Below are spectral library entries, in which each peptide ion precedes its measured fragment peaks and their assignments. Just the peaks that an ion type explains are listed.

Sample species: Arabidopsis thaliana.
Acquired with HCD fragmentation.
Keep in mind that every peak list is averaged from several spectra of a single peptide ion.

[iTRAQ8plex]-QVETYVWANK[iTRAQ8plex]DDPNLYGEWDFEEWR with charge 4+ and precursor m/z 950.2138
136.08[80] [imm. Y]
159.09[100] [imm. W]
175.12[17] [y1]
361.20[47] [y2]
433.27[77] [b1]
490.25[20] [y3]
532.34[39] [b2]
661.38[46] [b3]
744.41[46] [b4-H2O]
762.42[36] [b4]
766.36[47] [y5]
881.38[26] [y6]
925.48[41] [b5]
1024.56[22] [b6]
1253.56[13] [y9]
Assignment confidence: 0.99

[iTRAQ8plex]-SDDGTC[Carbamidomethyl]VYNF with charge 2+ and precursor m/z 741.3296
133.04[19] [imm. C(cam)]
136.08[100] [imm. Y]
166.09[10] [y1]
263.10[10] [y2-NH3]
280.13[8] [y2]
392.24[14] [b1]
507.27[25] [b2]
622.29[35] [b3]
679.31[18] [b4]
762.35[28] [b5-H2O]
780.36[16] [b5]
912.40[18] [a6]
940.40[18] [b6]
Assignment confidence: 0.99